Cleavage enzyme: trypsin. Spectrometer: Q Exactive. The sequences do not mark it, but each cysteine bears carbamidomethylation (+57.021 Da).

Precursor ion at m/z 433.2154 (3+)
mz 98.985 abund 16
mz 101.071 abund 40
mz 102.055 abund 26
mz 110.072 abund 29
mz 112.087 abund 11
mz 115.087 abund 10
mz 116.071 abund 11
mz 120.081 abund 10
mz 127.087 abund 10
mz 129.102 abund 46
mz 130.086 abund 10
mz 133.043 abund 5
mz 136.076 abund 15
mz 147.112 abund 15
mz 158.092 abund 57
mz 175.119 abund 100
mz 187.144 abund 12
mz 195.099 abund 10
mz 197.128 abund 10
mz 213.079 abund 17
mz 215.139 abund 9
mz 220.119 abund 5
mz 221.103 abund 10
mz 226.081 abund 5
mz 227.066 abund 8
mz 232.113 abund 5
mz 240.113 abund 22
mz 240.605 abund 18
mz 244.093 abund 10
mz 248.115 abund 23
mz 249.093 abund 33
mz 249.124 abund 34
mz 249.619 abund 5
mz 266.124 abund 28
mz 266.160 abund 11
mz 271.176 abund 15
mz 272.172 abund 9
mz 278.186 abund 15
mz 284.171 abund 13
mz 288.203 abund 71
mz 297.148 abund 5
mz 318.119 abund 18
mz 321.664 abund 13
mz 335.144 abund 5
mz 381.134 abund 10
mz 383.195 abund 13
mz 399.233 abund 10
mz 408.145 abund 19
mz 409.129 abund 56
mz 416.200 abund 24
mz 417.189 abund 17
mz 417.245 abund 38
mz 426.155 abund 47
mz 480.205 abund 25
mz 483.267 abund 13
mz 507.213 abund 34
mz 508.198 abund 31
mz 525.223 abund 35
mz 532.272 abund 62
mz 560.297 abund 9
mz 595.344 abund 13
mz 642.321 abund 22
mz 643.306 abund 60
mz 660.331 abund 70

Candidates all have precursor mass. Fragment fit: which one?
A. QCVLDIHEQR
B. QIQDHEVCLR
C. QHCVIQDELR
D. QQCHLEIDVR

C, QHCVIQDELR.

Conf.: secure
Assigned peaks: 101.071 a1 | 102.055 E immonium | 110.072 H immonium | 112.087 R-NH3 immonium | 133.043 C(cam) immonium | 158.092 y1-NH3 | 175.119 y1 | 244.093 int QD | 248.115 b2-H2O | 266.124 b2 | 271.176 y2-NH3 | 288.203 y2 | 321.664 y5-H2O^2+ | 399.233 y3-H2O | 408.145 b3-H2O | 409.129 b3-NH3 | 417.245 y3 | 426.155 b3 | 507.213 b4-H2O | 508.198 b4-NH3 | 525.223 b4 | 532.272 y4 | 642.321 y5-H2O | 643.306 y5-NH3 | 660.331 y5